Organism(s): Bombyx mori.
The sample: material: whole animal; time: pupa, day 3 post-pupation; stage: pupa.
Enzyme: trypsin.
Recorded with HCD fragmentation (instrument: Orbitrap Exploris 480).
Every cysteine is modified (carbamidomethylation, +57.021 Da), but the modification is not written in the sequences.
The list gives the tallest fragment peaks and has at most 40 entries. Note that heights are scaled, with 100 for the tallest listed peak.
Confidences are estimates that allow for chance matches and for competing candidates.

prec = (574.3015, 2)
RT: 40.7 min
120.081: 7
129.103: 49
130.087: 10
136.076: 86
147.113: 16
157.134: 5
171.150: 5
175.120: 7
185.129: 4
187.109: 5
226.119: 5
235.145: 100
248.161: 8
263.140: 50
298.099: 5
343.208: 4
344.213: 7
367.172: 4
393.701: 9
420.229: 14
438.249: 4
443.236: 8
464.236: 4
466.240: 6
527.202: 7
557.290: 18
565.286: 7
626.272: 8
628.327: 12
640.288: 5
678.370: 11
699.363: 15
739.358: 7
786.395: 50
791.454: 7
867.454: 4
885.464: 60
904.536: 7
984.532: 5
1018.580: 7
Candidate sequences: {"YVVSAAHCLK": "almost certain, 99%"}
Monoisotopic mass: 1146.5856 Da
Precursor error: +2.5 ppm
Explained intensity: 80%
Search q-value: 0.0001
From protein: Peptidase S1 domain-containing protein (692777, A0A8R2LV40)
Protein's organism: Bombyx mori
Precursor neutral mass: 1146.588 Da
Order not shown by the fragments: C8-L9
Matched peaks: 129.103 y1-H2O+, 130.087 y1-NH3+, 136.076 Y immonium, 147.113 y1+, 187.109 internal-VS, 235.145 a2+, 263.140 b2+, 298.099 internal-HC, 367.172 internal-SAAH, 393.701 y7++, 420.229 y3+, 443.236 y8++, 557.290 y4+, 628.327 y5+, 699.363 y6+, 786.395 y7+, 867.454 y8-H2O+, 885.464 y8+, 984.532 y9+